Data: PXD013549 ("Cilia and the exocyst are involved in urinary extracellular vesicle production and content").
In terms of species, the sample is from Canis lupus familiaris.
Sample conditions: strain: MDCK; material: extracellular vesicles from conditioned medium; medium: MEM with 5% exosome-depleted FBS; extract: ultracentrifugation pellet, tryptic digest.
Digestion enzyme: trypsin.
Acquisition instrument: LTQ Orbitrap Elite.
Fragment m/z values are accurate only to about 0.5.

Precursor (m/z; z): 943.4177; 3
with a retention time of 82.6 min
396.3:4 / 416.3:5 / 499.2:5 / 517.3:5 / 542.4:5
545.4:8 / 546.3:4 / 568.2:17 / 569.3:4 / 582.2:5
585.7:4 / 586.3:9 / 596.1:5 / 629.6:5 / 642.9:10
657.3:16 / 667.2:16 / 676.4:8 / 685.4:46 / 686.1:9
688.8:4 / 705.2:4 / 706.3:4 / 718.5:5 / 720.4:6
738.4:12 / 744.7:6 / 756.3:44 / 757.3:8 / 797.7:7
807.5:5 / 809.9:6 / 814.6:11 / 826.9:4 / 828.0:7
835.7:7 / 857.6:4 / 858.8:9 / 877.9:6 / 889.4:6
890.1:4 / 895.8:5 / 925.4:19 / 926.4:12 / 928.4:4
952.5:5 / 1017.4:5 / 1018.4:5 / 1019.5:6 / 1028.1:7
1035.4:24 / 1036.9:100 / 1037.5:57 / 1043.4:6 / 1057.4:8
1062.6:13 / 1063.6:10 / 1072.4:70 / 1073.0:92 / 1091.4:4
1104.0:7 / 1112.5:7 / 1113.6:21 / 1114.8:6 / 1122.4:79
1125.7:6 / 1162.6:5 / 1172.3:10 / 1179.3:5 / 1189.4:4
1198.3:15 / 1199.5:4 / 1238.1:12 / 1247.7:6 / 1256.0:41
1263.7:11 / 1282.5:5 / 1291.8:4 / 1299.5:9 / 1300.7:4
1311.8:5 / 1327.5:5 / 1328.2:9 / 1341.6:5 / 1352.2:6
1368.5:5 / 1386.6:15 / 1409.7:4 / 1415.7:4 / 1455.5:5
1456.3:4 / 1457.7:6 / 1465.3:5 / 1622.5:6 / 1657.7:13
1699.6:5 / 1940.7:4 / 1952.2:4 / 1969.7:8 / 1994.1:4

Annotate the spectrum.
545.4 (y4+) | 705.2 (y5+) | 1035.4 (y8+) | 1299.5 (y10+) | 1386.6 (y11+) | 1457.7 (y12+) | 858.8 (y15++) | 1036.9 (y18++) | 1072.4 (y19++) | 1122.4 (y20++) | 1256.0 (y23++) | 586.3 (b6+) | 685.4 (b7+) | 756.3 (b8+) | 952.5 (b10+) | 1112.5 (b11+) | 1062.6 (b21++) | 1263.7 (b24++) | 1017.4 (y8-H2O+) | 1282.5 (y10-NH3+) | 1368.5 (y11-H2O+) | 568.2 (b6-H2O+) | 667.2 (b7-H2O+) | 738.4 (b8-H2O+) | 657.3 (a7+) | 569.3 (b6-H2O+ isotope) | 757.3 (b8+ isotope) | 1300.7 (y10+ isotope)

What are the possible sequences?
SAC(+57.02)PAVVAPVC(+57.02)GSDASTYSNEC(+57.02)ELQR
Match confidence: very strong, 99%
Close rivals: none close

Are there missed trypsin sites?
The peptide contains none.

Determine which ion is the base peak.
The ion y18++ accounts for m/z 1036.9: the last 18 residues (PVCGSDASTYSNECELQR), charge 2+.

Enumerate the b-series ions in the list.
b6, b7, b8, b10, b11, b21 and b24.

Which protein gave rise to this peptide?
Agrin (AGRN, A0A8C0Q319), residues 202 to 227 (not unique: other genes encoding it, 3).